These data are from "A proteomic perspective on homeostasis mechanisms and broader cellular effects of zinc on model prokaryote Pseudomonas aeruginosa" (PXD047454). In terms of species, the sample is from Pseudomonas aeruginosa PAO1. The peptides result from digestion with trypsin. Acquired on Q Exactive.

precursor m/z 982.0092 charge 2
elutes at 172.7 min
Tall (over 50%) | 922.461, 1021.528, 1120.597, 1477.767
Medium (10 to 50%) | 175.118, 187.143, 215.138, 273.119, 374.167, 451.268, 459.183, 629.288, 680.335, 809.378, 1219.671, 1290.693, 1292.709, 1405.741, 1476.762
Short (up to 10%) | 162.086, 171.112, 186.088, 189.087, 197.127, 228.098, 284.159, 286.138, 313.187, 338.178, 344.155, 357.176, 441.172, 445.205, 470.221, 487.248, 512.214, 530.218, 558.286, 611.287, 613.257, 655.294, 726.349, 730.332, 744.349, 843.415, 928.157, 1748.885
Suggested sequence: LTSGQADAVVVLENDLYR (confidence 99%)
Modifications: none | Elemental formula: C85H139N23O30 | Share of listed intensity explained: 89% | Bonds covered: 13 of 17 | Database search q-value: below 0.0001 | Protein: NADH-quinone oxidoreductase subunit G (nuoG, Q9I0J6) | Observed mass: 1962.004 Da | Order not shown by the fragments: L1-T2, S3-Q5, N14-D15
Assignments:
- 171.11: internal AV
- 175.12: y1
- 186.09: internal GQ
- 187.14: a2
- 189.09: internal TS
- 197.13: b2-H2O
- 215.14: b2
- 273.12: internal SGQ
- 284.16: b3-H2O
- 286.14: internal DAV
- 338.18: y2
- 344.16: internal SGQA
- 357.18: internal LEN
- 374.17: internal TSGQ
- 451.27: y3
- 470.22: b5-NH3
- 487.25: b5
- 558.29: b6
- 655.29: b7-H2O
- 680.34: y5
- 726.35: b8-H2O
- 744.35: b8
- 809.38: y6
- 843.42: b9
- 922.46: y7
- 1021.53: y8
- 1120.60: y9
- 1219.67: y10
- 1290.69: y11
- 1405.74: y12
- 1476.76: y13
- 1477.77: y13 isotope
- 1748.89: y16